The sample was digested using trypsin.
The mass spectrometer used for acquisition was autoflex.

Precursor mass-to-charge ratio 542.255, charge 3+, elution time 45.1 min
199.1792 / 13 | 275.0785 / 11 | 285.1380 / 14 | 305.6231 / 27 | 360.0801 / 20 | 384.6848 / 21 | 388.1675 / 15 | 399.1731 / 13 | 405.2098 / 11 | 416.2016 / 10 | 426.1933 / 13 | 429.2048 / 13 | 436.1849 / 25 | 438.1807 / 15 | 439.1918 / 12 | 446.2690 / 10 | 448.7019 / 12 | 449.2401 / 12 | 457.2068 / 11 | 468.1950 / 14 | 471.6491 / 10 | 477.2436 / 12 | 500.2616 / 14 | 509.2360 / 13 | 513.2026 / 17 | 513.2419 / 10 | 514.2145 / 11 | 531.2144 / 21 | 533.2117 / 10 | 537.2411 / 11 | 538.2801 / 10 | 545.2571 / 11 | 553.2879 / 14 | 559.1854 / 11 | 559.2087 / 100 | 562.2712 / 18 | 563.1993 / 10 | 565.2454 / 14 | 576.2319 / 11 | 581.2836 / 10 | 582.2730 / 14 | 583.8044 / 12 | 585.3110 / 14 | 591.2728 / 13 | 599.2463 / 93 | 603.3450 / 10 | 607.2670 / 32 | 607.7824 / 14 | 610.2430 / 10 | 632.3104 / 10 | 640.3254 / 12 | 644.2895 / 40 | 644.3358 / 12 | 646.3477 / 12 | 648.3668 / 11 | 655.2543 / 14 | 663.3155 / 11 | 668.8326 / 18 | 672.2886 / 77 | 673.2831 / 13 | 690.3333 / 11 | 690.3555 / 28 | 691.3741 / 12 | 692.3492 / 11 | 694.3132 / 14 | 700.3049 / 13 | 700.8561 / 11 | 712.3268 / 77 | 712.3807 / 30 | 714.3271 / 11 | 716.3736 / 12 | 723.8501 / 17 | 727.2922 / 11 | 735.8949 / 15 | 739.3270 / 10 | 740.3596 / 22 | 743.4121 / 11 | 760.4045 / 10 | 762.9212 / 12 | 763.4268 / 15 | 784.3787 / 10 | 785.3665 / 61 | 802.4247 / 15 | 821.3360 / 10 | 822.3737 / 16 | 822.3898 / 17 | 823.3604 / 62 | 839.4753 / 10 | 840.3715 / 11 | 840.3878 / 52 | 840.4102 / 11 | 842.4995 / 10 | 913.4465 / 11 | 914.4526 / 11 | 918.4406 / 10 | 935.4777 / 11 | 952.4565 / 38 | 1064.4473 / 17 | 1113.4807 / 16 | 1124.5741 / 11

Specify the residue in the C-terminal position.
Lysine, symbol K.

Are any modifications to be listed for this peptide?
Yes. The peptide carries the following: carbamidomethylation on C4 and carbamidomethylation on C10.

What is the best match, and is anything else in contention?
- FHNC(+57.02)LIQLYC(+57.02)EK, probability 99%

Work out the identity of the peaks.
285.1380: b2
384.6848: b6-NH3++
399.1731: b3
405.2098: internal QLY
436.1849: y3
448.7019: b7-NH3++
477.2436: y7++
531.2144: a4
559.2087: b4
565.2454: internal QLYC(+57.02)
599.2463: y4
644.2895: a5
655.2543: b5-NH3
672.2886: b5
694.3132: y5-H2O
712.3268: y5
785.3665: b6
822.3737: y6-H2O
823.3604: y6-NH3
840.3878: y6
913.4465: b7
914.4526: b7 isotope
935.4777: y7-H2O

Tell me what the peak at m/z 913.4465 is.
The peak at m/z 913.4465 belongs to b7, i.e. the first 7 residues (FHNCLIQ), charge 1+.

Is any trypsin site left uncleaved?
None were missed.

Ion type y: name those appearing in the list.
y3, y4, y5, y6 and y7.

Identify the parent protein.
Vam6/Vps39-like protein (VPS39, Q96JC1), residues 618 to 629.